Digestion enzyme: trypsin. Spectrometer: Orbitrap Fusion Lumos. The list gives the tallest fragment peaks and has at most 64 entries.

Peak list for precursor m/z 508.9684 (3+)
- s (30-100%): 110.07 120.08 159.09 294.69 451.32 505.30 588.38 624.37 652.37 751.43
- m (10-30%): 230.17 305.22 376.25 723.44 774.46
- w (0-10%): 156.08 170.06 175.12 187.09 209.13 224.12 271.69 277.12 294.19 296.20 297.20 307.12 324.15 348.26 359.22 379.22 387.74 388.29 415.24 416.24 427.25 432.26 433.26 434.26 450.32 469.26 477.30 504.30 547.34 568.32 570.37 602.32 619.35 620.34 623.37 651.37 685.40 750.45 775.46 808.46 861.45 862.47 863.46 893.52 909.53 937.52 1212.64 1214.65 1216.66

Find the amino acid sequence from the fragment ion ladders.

Precursor (3+) at m/z 508.9684: neutral mass 1523.883 Da.

y series | from C-terminus | start H2O + H+ (19.018):
y1 451.32: +432.30 = K(+304.21)
y2 588.38: +137.06 = H
y3 774.46: +186.08 = W
The whole peptide (MH+) lies 750.43 above the last y ion, matching unidentified residues

b ladder from the N-terminus, baseline proton = 1.007:
b1 376.25: +375.24 = A with the terminal +304.21
b2 505.30: +129.05 = E
b3 652.37: +147.07 = F
b4 751.43: +99.06 = V
b5 937.52: +186.09 = W
What remains between the final b ion and the whole peptide (MH+, less water)? 569.36 = a gap, perhaps H + K(+304.21)

Match = [TMTpro]-AEFVWHK[TMTpro], mass (calc.) = 1523.875 Da.

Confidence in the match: high, 99%
Ion assignments: imm(H) at 110.07 | imm(F) at 120.08 | imm(W) at 159.09 | int. EF at 277.12 | y2++ at 294.69 | whole tag at 305.22 | int. WH at 324.15 | a1 at 348.26 | b1 at 376.25 | y3-NH3++ at 379.22 | y3++ at 387.74 | y1 at 451.32 | a2 at 477.30 | b2 at 505.30 | y2-H2O at 570.37 | y2 at 588.38 | a3 at 624.37 | b3 at 652.37 | a4 at 723.44 | b4 at 751.43 | y3 at 774.46 | a5 at 909.53 | b5 at 937.52